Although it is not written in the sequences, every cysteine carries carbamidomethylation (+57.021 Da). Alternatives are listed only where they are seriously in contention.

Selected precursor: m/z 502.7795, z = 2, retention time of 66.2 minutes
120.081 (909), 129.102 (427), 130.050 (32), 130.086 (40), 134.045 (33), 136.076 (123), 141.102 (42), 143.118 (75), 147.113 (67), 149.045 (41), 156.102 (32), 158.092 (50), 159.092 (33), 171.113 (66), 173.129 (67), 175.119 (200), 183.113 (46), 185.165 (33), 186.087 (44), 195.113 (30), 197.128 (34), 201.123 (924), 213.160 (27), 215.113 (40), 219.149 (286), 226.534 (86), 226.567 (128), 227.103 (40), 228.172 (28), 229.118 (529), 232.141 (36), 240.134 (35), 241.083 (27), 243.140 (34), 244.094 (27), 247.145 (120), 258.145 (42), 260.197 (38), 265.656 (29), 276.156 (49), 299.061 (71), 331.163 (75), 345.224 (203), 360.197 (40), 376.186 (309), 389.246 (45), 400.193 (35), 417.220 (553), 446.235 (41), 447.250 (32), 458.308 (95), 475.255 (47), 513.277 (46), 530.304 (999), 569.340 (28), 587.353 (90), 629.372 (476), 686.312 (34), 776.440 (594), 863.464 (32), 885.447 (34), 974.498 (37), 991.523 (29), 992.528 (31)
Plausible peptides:
  DIFVIGQGR: secure, 99%
Mods: none
Elemental formula: C45H73N13O13
Intensity explained: 72%
Bonds covered: 7 of 8
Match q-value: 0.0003
Taxon: Fervidobacterium pennivorans
Neutral mass: 1003.544 Da
Stretches of unproven order: D1-I2
Fragment ions: {"F immonium": 120.08, "internal IG-CO": 143.12, "y1-NH3": 158.09, "internal IG": 171.11, "y1": 175.12, "internal VI-CO": 185.17, "internal GQ": 186.09, "a2": 201.12, "internal VI": 213.16, "y2-NH3": 215.11, "internal FV-CO": 219.15, "b2": 229.12, "y2": 232.14, "internal FV": 247.15, "y5^2+": 265.66, "y3": 360.20, "b3": 376.19, "y4-NH3": 400.19, "y4": 417.22, "b4": 475.26, "y5-NH3": 513.28, "y5": 530.30, "y6": 629.37, "y7": 776.44}

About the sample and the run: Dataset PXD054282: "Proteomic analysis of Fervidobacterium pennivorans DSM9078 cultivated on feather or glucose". Sample species: Fervidobacterium pennivorans DSM 9078. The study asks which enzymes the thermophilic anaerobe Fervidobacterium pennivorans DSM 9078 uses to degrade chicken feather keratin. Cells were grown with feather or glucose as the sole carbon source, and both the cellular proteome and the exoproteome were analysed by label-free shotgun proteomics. Recorded for this sample: strain: DSM 9078; genome: CP003260. The digestion used trypsin. The mass spectrometer was Orbitrap Exploris 480.